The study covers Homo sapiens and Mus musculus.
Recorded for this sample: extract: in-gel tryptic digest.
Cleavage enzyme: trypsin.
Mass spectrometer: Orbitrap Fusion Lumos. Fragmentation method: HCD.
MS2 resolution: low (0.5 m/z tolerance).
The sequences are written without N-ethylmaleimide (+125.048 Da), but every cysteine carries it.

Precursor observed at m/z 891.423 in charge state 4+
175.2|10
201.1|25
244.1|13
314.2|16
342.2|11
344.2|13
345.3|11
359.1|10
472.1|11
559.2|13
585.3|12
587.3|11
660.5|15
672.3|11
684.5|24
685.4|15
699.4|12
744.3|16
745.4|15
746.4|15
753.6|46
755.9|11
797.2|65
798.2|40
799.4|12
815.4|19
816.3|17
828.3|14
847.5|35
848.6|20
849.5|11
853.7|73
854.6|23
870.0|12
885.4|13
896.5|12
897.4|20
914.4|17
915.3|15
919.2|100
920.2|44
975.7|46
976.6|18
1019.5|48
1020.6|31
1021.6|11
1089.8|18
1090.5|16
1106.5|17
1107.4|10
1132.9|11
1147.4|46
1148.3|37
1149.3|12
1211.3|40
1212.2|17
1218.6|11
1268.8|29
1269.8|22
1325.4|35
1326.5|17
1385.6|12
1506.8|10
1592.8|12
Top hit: AEGSDVANAVLDGADCIMLSGETAKGDYPLEAVR
Estimated probability: 99%
Close rivals: n/a
Modified residues: only the fixed ones
Order taken from the database: A1-E2, G3-V6, A7-N8, G13-A14, G21-E22, A24-K25, G26-D27, L30-E31, A32-V33
Annotation: 175.2 = y1, 201.1 = b2, 345.3 = y3, 559.2 = b6, 587.3 = y5, 660.5 = y12(2+), 684.5 = y6, 744.3 = b8, 753.6 = y14(2+), 797.2 = y15(2+), 815.4 = b9, 847.5 = y7, 848.6 = y7 M+1, 853.7 = y16(2+), 896.5 = b10-H2O, 897.4 = b10-NH3, 914.4 = b10, 919.2 = y17(2+), 975.7 = y18(2+), 1019.5 = y9, 1020.6 = y9 M+1, 1089.8 = y19(2+), 1147.4 = y20(2+), 1211.3 = y22(2+), 1218.6 = y11, 1268.8 = y23(2+), 1325.4 = y24(2+), 1385.6 = b15, 1592.8 = y15